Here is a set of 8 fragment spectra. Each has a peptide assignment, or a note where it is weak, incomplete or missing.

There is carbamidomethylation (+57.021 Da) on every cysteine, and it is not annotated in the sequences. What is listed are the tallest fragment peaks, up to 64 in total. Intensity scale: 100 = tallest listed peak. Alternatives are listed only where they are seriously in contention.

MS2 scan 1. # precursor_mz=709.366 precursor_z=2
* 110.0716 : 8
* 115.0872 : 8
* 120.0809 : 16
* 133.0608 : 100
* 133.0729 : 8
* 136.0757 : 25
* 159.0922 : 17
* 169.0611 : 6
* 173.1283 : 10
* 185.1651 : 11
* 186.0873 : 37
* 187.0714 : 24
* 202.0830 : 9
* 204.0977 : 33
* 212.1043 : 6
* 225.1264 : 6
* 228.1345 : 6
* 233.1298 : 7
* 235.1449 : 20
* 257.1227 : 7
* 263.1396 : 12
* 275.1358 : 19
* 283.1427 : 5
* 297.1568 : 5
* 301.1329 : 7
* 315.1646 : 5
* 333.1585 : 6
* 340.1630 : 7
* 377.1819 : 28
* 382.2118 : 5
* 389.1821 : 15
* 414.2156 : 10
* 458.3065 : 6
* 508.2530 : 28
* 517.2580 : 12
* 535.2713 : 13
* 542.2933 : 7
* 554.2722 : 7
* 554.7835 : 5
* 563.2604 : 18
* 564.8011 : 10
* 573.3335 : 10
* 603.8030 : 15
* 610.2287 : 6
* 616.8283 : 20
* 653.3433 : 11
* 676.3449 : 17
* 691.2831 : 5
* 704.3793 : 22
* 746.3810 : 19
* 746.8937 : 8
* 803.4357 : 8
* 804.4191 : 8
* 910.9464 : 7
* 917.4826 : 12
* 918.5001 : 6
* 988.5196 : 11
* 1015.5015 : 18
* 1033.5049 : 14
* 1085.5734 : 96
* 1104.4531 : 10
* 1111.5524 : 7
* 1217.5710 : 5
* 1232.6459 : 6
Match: ANFPANVMDVIAR 99%
Calculated mass: 1416.7184 Da
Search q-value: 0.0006
What each peak is:
- 120.0809: immonium F
- 169.0611: b2-NH3
- 186.0873: b2
- 333.1585: b3
- 458.3065: y4
- 573.3335: y5
- 616.8283: y11^2
- 704.3793: y6
- 803.4357: y7
- 917.4826: y8
- 988.5196: y9
- 1085.5734: y10
- 1232.6459: y11

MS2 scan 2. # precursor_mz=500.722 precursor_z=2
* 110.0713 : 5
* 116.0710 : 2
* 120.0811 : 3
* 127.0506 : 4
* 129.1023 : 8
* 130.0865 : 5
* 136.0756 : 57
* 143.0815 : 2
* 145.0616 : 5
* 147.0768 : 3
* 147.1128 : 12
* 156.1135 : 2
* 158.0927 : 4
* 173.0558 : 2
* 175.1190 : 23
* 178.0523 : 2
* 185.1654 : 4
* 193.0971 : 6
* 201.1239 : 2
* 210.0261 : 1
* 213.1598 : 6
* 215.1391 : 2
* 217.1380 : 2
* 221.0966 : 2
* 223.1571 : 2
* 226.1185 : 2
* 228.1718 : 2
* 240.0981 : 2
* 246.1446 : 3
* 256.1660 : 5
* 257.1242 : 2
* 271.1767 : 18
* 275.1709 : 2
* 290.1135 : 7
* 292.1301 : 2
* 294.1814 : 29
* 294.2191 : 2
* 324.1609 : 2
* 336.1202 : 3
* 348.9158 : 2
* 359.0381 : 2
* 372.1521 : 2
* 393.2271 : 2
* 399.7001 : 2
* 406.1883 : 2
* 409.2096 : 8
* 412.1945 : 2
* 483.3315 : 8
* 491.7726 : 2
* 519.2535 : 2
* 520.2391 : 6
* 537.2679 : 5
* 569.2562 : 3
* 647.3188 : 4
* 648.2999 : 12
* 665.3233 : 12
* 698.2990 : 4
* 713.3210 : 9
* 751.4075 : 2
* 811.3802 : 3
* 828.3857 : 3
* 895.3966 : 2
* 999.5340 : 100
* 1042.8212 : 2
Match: DGYQQN[+0.9840]FK 99%
Calculated mass: 999.4298 Da
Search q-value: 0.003
What each peak is:
- 120.0811: immonium F
- 129.1023: y1-H2O
- 130.0865: y1-NH3
- 136.0756: immonium Y
- 145.0616: a2
- 147.1128: y1
- 173.0558: b2
- 294.1814: y2
- 336.1202: b3
- 372.1521: int. QQN[+0.9840]
- 406.1883: y6-NH3^2
- 409.2096: y3
- 519.2535: y4-H2O
- 520.2391: y4-NH3
- 537.2679: y4
- 648.2999: y5-NH3
- 665.3233: y5
- 828.3857: y6

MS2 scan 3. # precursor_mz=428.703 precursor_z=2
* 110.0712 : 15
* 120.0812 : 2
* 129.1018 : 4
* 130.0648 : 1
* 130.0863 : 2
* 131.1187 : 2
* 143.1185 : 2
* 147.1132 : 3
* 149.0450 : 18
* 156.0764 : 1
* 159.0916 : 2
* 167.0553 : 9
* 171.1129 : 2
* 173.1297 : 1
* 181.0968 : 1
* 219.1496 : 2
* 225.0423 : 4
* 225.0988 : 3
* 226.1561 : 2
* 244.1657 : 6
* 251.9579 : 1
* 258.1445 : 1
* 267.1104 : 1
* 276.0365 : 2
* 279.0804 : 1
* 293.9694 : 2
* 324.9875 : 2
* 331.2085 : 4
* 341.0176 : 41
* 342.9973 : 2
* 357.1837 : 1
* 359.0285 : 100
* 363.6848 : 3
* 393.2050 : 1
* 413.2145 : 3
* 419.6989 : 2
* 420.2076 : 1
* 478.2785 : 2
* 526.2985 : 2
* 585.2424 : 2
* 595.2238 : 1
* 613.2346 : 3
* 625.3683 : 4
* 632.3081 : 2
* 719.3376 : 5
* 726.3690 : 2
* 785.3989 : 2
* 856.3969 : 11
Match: HSSDWPK 65%
What each peak is:
- 110.0712: immonium H
- 129.1018: y1-H2O
- 130.0863: y1-NH3
- 147.1132: y1
- 159.0916: immonium W
- 225.0988: b2
- 226.1561: y2-H2O
- 244.1657: y2
- 419.6989: prec-H2O^2
- 585.2424: a5
- 595.2238: b5-H2O
- 613.2346: b5
- 632.3081: y5
- 719.3376: y6
- 856.3969: prec

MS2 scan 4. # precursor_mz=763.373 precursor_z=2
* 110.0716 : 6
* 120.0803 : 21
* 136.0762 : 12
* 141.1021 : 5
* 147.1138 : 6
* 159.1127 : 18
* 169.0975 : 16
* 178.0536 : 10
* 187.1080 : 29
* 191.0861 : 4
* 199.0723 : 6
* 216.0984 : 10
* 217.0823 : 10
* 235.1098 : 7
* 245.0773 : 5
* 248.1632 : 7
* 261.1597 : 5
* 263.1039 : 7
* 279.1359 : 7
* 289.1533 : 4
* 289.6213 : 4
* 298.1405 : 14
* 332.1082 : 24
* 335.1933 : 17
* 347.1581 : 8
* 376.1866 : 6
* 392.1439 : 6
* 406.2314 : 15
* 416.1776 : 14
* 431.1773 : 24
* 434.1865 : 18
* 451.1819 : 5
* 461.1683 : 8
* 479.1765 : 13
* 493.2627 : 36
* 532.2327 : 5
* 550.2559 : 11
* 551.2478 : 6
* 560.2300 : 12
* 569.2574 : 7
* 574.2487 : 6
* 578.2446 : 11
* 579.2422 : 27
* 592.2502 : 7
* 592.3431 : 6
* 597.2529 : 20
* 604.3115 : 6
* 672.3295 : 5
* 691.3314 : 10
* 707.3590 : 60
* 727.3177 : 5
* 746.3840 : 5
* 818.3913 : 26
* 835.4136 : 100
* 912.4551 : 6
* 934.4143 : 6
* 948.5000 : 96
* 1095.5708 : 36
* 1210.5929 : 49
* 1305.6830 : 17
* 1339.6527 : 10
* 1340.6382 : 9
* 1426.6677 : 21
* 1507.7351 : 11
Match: VSEDFLQDVSASTK 99%
Calculated mass: 1524.7308 Da
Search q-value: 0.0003
What each peak is:
- 120.0803: immonium F
- 147.1138: y1
- 159.1127: a2
- 169.0975: b2-H2O
- 187.1080: b2
- 199.0723: int. SE-H2O
- 217.0823: int. SE
- 235.1098: int. DF-CO
- 245.0773: int. ED
- 248.1632: y2
- 261.1597: int. FL
- 263.1039: int. DF
- 298.1405: b3-H2O
- 332.1082: int. SED
- 335.1933: y3
- 347.1581: int. SAST
- 376.1866: int. DFL
- 392.1439: int. EDF
- 406.2314: y4
- 431.1773: b4
- 479.1765: int. SEDF
- 493.2627: y5
- 550.2559: a5
- 560.2300: b5-H2O
- 578.2446: b5
- 691.3314: b6
- 707.3590: y7
- 818.3913: y8-NH3
- 835.4136: y8
- 934.4143: b8
- 948.5000: y9
- 1095.5708: y10
- 1210.5929: y11
- 1339.6527: y12
- 1426.6677: y13

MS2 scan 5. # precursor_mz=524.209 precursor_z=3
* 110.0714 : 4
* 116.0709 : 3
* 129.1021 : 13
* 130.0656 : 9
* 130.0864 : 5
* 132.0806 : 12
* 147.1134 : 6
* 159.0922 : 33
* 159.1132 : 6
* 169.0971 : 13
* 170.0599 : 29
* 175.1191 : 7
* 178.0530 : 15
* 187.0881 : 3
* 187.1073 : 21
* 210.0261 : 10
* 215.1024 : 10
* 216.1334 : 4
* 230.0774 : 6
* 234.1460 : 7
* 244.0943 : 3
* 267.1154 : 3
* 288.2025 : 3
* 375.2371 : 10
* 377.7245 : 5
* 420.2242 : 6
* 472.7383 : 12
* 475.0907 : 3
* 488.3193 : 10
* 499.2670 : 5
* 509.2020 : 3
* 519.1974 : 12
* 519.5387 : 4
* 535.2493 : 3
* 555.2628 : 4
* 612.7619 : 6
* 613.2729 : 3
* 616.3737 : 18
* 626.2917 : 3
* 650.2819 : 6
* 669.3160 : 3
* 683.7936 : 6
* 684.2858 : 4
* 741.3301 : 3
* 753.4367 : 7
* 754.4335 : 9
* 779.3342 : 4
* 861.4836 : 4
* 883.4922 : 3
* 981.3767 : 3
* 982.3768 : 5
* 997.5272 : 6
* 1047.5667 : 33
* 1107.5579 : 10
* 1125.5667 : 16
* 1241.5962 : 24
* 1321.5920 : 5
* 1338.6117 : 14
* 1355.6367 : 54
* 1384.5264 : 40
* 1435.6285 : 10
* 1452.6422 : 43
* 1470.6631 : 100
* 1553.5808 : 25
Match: WCDKSDEDDWSK 99%
Calculated mass: 1569.6042 Da
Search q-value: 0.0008
What each peak is:
- 129.1021: y1-H2O
- 130.0864: y1-NH3
- 147.1134: y1
- 159.0922: immonium W
- 216.1334: y2-H2O
- 234.1460: y2
- 420.2242: y3
- 535.2493: y4
- 612.7619: y10^2
- 650.2819: y5
- 779.3342: y6
- 981.3767: y8
- 1384.5264: y11

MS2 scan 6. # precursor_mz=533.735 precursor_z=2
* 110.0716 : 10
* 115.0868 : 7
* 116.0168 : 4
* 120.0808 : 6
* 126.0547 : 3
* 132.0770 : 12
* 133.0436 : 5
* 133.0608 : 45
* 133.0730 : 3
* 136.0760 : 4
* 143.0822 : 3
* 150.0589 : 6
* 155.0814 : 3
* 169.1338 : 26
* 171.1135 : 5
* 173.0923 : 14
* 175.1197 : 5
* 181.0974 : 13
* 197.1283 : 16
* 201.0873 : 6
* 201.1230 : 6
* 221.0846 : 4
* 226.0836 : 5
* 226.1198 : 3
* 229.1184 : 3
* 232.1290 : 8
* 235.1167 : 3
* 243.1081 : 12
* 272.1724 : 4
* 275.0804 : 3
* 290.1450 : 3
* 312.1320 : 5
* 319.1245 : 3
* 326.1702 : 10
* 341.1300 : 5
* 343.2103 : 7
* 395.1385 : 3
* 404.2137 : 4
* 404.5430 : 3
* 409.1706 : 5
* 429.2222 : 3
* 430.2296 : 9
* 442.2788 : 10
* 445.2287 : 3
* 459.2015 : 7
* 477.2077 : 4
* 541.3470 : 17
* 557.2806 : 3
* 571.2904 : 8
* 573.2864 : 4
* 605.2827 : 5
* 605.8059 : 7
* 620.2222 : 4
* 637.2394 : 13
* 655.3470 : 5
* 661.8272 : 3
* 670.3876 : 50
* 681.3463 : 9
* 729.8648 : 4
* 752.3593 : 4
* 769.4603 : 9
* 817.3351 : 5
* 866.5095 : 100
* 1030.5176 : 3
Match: NQSFCPTVN 99%
Calculated mass: 1065.4549 Da
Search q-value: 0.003
What each peak is:
- 120.0808: immonium F
- 133.0436: immonium C(cam)
- 133.0608: y1
- 226.0836: b2-NH3
- 232.1290: y2
- 243.1081: b2
- 312.1320: b3-H2O
- 395.1385: int. SFC
- 430.2296: y4
- 459.2015: b4-H2O
- 477.2077: b4
- 637.2394: b5
- 817.3351: b7-H2O

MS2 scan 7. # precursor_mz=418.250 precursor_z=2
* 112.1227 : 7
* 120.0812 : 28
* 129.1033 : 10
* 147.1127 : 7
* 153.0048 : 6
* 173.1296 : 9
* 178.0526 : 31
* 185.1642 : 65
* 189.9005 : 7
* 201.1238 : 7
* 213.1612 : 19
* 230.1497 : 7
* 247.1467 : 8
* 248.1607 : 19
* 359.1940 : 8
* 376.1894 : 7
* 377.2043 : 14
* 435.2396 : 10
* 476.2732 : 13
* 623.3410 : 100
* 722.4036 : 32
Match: IVFVETK 50% / LVFVETK 50%
I/L variants: identical fragment masses.
What each peak is under the best match:
- 120.0812: immonium F
- 129.1033: y1-H2O
- 147.1127: y1
- 185.1642: a2
- 213.1612: b2
- 230.1497: y2-H2O
- 247.1467: int. VF
- 248.1607: y2
- 359.1940: y3-H2O
- 376.1894: int. FVE
- 377.2043: y3
- 476.2732: y4
- 623.3410: y5
- 722.4036: y6

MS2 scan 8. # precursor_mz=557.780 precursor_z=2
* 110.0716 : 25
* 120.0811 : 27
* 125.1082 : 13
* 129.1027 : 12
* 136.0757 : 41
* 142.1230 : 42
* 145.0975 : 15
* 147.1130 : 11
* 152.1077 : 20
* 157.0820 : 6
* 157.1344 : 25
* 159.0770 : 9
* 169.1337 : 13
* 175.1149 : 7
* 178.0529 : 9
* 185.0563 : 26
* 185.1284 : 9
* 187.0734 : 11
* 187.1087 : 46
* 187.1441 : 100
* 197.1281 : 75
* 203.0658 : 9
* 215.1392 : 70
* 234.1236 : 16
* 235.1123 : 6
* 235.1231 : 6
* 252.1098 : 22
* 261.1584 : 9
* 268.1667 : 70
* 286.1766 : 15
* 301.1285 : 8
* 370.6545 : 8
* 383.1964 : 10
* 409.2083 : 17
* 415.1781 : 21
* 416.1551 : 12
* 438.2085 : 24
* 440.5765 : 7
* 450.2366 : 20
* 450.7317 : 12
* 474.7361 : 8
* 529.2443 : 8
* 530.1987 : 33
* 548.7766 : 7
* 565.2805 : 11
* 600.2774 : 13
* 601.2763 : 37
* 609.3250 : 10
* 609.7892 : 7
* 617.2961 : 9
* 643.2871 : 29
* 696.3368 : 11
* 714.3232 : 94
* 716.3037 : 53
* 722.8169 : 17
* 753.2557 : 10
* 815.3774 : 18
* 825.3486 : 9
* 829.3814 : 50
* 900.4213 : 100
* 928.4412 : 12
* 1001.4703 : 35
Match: LTALDYHNPA 99%
Calculated mass: 1113.5455 Da
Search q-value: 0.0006
What each peak is:
- 110.0716: immonium H
- 136.0757: immonium Y
- 157.1344: int. AL-CO
- 185.1284: int. AL
- 187.1087: y2
- 187.1441: a2
- 197.1281: b2-H2O
- 215.1392: b2
- 252.1098: int. HN
- 268.1667: b3-H2O
- 286.1766: b3
- 301.1285: int. YH
- 416.1551: int. DYH
- 438.2085: y4
- 529.2443: int. LDYH
- 530.1987: int. DYHN
- 548.7766: prec-H2O^2
- 601.2763: y5
- 716.3037: y6
- 829.3814: y7
- 900.4213: y8
- 928.4412: b8
- 1001.4703: y9

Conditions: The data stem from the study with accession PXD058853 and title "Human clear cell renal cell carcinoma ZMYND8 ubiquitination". Sample origin: Homo sapiens. Protease for the digest: trypsin. MS used: LTQ Orbitrap Elite. Fragment peaks have been charge-reduced to 1+ wherever their charge could be determined.